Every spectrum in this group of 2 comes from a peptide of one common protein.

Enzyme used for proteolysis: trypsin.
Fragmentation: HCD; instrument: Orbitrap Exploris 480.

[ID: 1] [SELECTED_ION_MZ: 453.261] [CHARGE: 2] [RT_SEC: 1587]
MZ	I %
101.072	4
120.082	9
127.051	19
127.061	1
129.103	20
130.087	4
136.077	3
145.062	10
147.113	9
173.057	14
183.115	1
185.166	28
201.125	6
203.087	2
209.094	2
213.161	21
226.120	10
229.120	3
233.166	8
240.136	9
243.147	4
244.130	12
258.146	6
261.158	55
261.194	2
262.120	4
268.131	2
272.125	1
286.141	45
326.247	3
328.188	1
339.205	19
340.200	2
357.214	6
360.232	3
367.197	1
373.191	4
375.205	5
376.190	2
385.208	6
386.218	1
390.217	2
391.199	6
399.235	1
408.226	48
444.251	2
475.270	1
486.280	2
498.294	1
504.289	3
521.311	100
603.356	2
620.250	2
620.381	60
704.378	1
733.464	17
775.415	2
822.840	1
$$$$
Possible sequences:
- GDLVLFNK, 99%
Assigned peaks: {"147.113": "y(1)+", "261.158": "y(2)+", "408.226": "y(3)+", "521.311": "y(4)+", "620.381": "y(5)+", "733.464": "y(6)+", "173.057": "b(2)+", "286.141": "b(3)+", "385.208": "b(4)+", "498.294": "b(5)+", "129.103": "y(1)-H2O+", "130.087": "y(1)-NH3+", "243.147": "y(2)-H2O+", "244.130": "y(2)-NH3+", "390.217": "y(3)-H2O+", "391.199": "y(3)-NH3+", "504.289": "y(4)-NH3+", "603.356": "y(5)-NH3+", "268.131": "b(3)-H2O+", "367.197": "b(4)-H2O+", "145.062": "a(2)+", "258.146": "a(3)+", "357.214": "a(4)+", "444.251": "prec-H2O++", "185.166": "internal LV-CO", "201.125": "internal DL-CO", "213.161": "internal LV", "229.120": "internal DL", "262.120": "internal FN", "326.247": "internal LVL", "328.188": "internal DLV", "360.232": "internal VLF", "375.205": "internal LFN", "120.082": "F immonium"}

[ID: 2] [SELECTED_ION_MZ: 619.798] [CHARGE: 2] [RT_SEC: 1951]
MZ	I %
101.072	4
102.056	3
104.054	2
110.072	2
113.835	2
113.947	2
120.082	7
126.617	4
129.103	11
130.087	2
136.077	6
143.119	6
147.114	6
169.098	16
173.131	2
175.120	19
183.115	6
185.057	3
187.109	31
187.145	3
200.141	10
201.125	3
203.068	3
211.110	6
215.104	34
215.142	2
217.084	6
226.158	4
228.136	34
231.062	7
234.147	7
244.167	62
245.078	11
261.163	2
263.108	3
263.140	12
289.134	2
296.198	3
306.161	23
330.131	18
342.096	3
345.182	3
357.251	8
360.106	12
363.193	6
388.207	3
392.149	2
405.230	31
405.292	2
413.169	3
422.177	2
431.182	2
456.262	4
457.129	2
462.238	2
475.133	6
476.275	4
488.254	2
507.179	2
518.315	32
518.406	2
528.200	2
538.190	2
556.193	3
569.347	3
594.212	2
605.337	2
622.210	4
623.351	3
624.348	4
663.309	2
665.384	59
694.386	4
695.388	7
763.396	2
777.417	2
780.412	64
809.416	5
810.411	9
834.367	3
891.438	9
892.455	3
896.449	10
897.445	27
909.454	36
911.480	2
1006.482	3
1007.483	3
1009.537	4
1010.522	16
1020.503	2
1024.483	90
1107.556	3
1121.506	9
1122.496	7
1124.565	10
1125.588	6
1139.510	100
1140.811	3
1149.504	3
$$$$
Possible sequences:
- VDDEDFLVMR, 90%
Assigned peaks: {"175.120": "y(1)+", "306.161": "y(2)+", "405.230": "y(3)+", "518.315": "y(4)+", "665.384": "y(5)+", "780.412": "y(6)+", "909.454": "y(7)+", "1024.483": "y(8)+", "1139.510": "y(9)+", "215.104": "b(2)+", "330.131": "b(3)+", "289.134": "y(2)-NH3+", "388.207": "y(3)-NH3+", "891.438": "y(7)-H2O+", "1121.506": "y(9)-H2O+", "556.193": "b(5)-H2O+", "187.109": "a(2)+", "203.068": "internal DD-CO", "217.084": "internal DE-CO", "231.062": "internal DD", "245.078": "internal DE", "261.163": "internal FL", "342.096": "internal DDE-H2O", "360.106": "internal DDE", "392.149": "internal EDF", "475.133": "internal DDED", "102.056": "E immonium", "104.054": "M immonium", "120.082": "F immonium"}

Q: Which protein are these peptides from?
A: Co-chaperonin GroES (groES, A0A4P6HPJ2, Solidesulfovibrio carbinolicus).

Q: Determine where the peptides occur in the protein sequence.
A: GDLVLFNK (62-69), VDDEDFLVMR (77-86).

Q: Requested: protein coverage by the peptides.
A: Coverage = 18/96 residues = 19%.